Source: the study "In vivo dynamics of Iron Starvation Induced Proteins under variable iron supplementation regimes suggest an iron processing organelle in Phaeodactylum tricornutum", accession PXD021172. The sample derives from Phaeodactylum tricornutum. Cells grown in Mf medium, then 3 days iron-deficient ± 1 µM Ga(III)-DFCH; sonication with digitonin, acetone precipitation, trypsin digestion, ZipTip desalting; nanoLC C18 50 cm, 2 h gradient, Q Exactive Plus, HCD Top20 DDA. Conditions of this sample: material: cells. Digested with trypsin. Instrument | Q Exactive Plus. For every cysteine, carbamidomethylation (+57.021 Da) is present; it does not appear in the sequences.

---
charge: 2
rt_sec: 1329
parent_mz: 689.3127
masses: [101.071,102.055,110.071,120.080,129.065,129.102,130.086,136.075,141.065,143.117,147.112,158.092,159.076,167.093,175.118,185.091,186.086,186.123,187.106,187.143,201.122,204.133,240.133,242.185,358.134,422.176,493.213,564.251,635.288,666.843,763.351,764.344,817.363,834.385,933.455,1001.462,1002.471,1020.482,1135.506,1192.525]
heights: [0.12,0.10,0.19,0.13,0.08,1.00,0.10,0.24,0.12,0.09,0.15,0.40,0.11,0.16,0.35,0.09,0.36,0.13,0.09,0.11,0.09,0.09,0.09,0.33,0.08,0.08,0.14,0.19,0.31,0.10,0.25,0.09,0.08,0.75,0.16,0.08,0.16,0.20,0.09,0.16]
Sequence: NAGDSVAQAAASCR (confidence 99%)
Modifications: only the fixed ones
Mass error: +0.4 ppm
Share of listed intensity explained: 56%
Bonds covered: 11 of 13
Species: Phaeodactylum tricornutum
What each peak is: 175.118: y1 | 422.176: y3 | 493.213: y4 | 564.251: y5 | 635.288: y6 | 763.351: y7 | 834.385: y8 | 933.455: y9 | 1020.482: y10 | 1135.506: y11 | 1192.525: y12 | 186.086: b2 | 358.134: b4 | 817.363: y8-NH3 | 1002.471: y10-H2O | 158.092: a2 | 129.065: internal AG | 141.065: internal AS-H2O | 159.076: internal AS | 187.106: internal SV | 101.071: immonium Q